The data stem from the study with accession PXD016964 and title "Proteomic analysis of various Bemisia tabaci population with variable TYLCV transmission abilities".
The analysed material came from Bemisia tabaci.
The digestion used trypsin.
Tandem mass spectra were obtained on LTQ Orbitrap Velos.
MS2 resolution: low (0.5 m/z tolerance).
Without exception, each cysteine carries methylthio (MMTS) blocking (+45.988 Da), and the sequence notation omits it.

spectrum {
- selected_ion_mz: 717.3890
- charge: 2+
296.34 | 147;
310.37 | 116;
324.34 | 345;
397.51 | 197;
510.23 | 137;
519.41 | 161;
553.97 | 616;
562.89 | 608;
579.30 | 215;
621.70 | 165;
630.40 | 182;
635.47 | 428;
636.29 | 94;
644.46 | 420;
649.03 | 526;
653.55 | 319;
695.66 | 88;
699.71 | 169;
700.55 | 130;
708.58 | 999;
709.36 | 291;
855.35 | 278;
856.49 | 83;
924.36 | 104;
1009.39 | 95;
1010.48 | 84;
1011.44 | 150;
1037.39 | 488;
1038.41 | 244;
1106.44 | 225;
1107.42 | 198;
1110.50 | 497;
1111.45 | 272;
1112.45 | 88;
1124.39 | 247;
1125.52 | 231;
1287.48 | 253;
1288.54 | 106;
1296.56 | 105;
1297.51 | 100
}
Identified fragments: y(4) 510.23, y(7) 855.35, y(8) 1011.44, y(9) 1110.50, y(10) 1296.56, y(10)^2 649.03, b(4) 579.30, b(7) 924.36, b(8) 1037.39, b(8)^2 519.41, b(9) 1124.39, b(9)^2 562.89, b(10) 1287.48, b(10)^2 644.46, b(9)-H2O 1106.44, precursor-H2O^2 708.58, y(7)+i 856.49, b(8)+i 1038.41, y(9)+i 1111.45, b(10)+i 1288.54, y(10)+i 1297.51
Hits:
1) HWVRPTFLSYK (prob. 99%)
Mods: none
Elemental formula: C70H100N18O15
Theoretical neutral mass: 1432.7616 Da
Mass error: +1.3 ppm
Share of listed intensity explained: 61%
Bonds covered: 8 of 10
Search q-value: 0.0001
Protein: Flightin (BEMITA_LOCUS2896, A0A9P0A3G7)
Location: 65-75
Precursor neutral mass: 1432.763 Da
Order taken from the database: P5-F7